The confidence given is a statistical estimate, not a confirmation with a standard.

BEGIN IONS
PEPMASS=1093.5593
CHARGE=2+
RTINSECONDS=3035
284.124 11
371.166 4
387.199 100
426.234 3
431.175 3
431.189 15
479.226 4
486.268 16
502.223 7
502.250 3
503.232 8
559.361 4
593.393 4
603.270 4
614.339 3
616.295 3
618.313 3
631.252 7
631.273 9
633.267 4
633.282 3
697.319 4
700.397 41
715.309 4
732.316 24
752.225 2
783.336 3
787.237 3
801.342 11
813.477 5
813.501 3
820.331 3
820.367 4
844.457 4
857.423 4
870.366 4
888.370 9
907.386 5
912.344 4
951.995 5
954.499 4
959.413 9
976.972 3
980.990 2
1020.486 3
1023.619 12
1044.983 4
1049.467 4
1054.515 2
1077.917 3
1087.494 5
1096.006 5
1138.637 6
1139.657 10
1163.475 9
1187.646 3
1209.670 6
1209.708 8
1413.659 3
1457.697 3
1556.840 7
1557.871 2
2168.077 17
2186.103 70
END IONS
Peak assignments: y3 +PDR (387.199), y4 +V (486.268), y6 +TL (700.397), y7 +I (813.477), y9 +PL (1023.619), y10 +D (1138.637), y11 +A (1209.670), y18++ (951.995), b2 +(cam)-PE (284.124), b3 +F (431.189), b4 +A (502.223), b5 +E (631.273), b6 +T (732.316), b11 (1163.475), b7-H2O (801.342), b8-H2O (888.370), b9-H2O (959.413)
Best match: (cam)-PEFAETSSAADPLITLVPDR (0.75)
Neutral mass: 2185.104 Da

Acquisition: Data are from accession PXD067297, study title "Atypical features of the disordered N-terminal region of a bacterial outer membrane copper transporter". Material from Caulobacter vibrioides NA1000 was analysed. Conditions of this sample: strain: NA1000; medium: PYE. Digestion protease: trypsin. Measured on timsTOF Pro.